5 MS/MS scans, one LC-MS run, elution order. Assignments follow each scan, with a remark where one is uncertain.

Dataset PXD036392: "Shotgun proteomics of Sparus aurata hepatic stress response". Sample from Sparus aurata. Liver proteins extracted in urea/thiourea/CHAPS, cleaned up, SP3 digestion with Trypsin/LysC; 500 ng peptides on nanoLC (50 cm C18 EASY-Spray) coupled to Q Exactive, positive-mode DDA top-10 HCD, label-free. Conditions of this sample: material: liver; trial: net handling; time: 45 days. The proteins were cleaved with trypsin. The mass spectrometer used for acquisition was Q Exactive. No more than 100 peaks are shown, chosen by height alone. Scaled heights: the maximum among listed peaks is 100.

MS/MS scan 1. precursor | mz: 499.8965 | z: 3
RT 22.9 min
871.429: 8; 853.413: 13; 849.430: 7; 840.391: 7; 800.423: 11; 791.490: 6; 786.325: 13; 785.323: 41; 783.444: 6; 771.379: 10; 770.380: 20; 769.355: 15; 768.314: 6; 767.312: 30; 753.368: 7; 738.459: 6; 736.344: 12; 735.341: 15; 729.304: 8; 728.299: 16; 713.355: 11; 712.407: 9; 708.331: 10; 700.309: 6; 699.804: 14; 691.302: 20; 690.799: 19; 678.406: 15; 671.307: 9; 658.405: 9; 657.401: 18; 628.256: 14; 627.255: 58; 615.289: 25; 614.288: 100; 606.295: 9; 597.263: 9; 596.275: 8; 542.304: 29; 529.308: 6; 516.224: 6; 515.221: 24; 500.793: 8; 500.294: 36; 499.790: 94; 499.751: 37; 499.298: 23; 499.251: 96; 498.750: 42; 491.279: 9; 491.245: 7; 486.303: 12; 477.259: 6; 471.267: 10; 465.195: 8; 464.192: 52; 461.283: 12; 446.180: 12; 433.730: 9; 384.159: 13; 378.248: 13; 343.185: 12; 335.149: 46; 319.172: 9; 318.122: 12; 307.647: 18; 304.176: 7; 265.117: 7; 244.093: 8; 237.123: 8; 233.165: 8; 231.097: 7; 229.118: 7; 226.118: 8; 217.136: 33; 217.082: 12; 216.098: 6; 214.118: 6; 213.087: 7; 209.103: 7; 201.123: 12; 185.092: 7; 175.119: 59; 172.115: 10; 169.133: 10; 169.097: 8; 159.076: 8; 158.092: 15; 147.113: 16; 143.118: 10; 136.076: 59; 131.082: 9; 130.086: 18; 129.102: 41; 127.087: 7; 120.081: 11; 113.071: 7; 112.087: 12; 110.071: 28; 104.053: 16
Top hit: VNREDVGTYEC(cam)R
P(correct): 99%
Mass error: -0.1 ppm
Backbone bonds with an ion: 9 of 11
Source protein: Uncharacterized LOC115589959 (LOC115589959, A0A671VAR3)
Species: Sparus aurata
Specificity: one end was not made by the enzyme
Residues whose order the peaks leave open: R3-D5
Annotation: R-NH3 immonium = 112.087, int(GT-CO) = 131.082, Y immonium = 136.076, y1-NH3 = 158.092, int(GT) = 159.076, y1 = 175.119, b2 = 214.118, int(TY-CO) = 237.123, int(TY) = 265.117, b5 2+ = 307.647, y2-NH3 = 318.122, y2 = 335.149, y6-H2O 2+ = 384.159, y3-H2O = 446.180, y3 = 464.192, y3 iso1 = 465.195, int(NRED) = 515.221, int(NRED) iso1 = 516.224, b5-H2O = 596.275, b5-NH3 = 597.263, b5 = 614.288, b5 iso1 = 615.289, y4 = 627.255, y4 iso1 = 628.256, y11-H2O 2+ = 690.799, y11-H2O 2+ iso1 = 691.302, y11 2+ = 699.804, y11 2+ iso1 = 700.309, b6 = 713.355, y5 = 728.299, y5 iso1 = 729.304, y6-H2O = 767.312, y6-H2O iso1 = 768.314, b7 = 770.380, b7 iso1 = 771.379, y6 = 785.323, y6 iso1 = 786.325, b8-H2O = 853.413, b8 = 871.429

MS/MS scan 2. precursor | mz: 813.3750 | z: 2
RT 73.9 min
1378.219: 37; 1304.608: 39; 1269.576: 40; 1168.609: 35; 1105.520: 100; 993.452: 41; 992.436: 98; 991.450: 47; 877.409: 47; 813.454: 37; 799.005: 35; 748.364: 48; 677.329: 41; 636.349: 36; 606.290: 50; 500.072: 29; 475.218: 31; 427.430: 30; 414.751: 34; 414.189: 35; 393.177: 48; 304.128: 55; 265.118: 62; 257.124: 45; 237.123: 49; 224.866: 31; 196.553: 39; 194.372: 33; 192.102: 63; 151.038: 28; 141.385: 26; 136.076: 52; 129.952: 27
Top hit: YTGAQIN(deam)EAAC(cam)DLAK
P(correct): 98%
Mass error: -3.0 ppm
Backbone bonds with an ion: 9 of 14
Residues whose order the peaks leave open: Y1-T2, C11-K15
Annotation: Y immonium = 136.076, a2 = 237.123, int(GAQ) = 257.124, b2 = 265.118, b3-H2O = 304.128, b4 = 393.177, y5 = 606.290, y6 = 677.329, y7 = 748.364, y8 = 877.409, y9 = 992.436, y10 = 1105.520, y12 = 1304.608

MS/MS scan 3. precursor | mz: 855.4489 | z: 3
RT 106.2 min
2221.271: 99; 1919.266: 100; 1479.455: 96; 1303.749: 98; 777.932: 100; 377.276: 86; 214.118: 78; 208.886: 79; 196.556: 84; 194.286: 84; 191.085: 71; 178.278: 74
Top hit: NVNYVNAYAEFIEPHKIKATNK with an M+1 precursor
P(correct): 50%
Annotation: b2 = 214.118, y13 2+ = 777.932

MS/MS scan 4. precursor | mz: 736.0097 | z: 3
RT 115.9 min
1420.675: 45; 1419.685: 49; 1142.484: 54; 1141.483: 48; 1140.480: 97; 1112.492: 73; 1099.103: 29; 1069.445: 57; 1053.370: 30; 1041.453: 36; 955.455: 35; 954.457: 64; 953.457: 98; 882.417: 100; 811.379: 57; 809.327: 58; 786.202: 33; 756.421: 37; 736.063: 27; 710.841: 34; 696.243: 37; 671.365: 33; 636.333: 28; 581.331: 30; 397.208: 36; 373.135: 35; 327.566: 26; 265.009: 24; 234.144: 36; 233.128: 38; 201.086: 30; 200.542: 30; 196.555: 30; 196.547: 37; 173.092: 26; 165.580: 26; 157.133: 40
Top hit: AAEATDDIPYAIAADDAIYSK with a sodium ion in place of a proton (+21.982 Da); the site is not settled
P(correct): 90%
Source protein: Protein disulfide-isomerase (P4HB, A0A671TNP4)
Species: Sparus aurata
Annotation: int(AT) = 173.092, y2 = 234.144, int(AADD) = 373.135, y3 = 397.208, y5 = 581.331, b7 = 696.243, b8 = 809.327, y7 = 811.379, y8 = 882.417, y9 = 953.457, y9 iso1 = 954.457, y9 iso2 = 955.455, a10 = 1041.453, b10 = 1069.445, a11 = 1112.492, b11 = 1140.480, b11 iso1 = 1141.483, b11 iso2 = 1142.484

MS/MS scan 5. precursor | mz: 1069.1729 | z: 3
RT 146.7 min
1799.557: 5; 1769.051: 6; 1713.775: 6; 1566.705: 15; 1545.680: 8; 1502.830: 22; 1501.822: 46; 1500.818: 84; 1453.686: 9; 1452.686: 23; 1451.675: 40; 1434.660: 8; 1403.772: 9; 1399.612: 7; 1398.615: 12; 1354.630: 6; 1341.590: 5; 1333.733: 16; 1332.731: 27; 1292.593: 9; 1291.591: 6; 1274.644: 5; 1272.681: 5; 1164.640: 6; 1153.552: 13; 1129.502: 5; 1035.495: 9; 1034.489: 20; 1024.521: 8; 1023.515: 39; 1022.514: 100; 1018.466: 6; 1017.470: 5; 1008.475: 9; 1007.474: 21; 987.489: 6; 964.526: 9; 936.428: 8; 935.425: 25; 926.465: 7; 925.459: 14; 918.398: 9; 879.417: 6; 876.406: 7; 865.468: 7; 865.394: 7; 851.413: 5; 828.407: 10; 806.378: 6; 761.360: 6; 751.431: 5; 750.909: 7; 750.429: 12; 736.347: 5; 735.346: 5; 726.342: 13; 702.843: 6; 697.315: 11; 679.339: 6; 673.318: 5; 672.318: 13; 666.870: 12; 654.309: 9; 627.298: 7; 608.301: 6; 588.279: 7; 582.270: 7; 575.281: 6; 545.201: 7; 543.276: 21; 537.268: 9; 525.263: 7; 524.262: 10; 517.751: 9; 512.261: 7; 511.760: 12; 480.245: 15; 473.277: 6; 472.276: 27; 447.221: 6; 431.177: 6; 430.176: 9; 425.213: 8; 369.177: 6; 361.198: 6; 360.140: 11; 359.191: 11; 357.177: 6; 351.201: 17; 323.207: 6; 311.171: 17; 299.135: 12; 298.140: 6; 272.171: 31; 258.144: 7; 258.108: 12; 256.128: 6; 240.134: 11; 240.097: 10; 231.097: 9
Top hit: NPVNYFAEVEQLAFDP(ox)SNMPPGVEPSPDK with an M+1 precursor
P(correct): 85%
Backbone bonds with an ion: 17 of 28
Source protein: Catalase (CAT, A0A671V6X8)
Species: Sparus aurata
Residues whose order the peaks leave open: N1-V3, E10-Q11, L12-A13, F14-P16, S17-N18, G22-V23, P25-S26, P27-K29
Annotation: b3 = 311.171, int(PPGV) = 351.201, int(VEQ) = 357.177, y3 = 359.191, b4 = 425.213, int(SNMP) = 430.176, int(FAEV) = 447.221, int(PPGVE) = 480.245, y10 2+ = 511.760, y10 2+ iso1 = 512.261, y5 = 543.276, b5 = 588.279, y6-H2O = 654.309, y6 = 672.318, y6 iso1 = 673.318, b6 = 735.346, b6 iso1 = 736.347, b7 = 806.378, y8 = 828.407, y16 2+ = 865.394, b8-NH3 = 918.398, y9 = 925.459, y9 iso1 = 926.465, b8 = 935.425, b8 iso1 = 936.428, b9-NH3 = 1017.470, b9-NH3 iso1 = 1018.466, y10 = 1022.514, y10 iso1 = 1023.515, y10 iso2 = 1024.521, b9 = 1034.489, b9 iso1 = 1035.495, y11 = 1153.552, b11 = 1291.591, b11 iso1 = 1292.593, y13 = 1354.630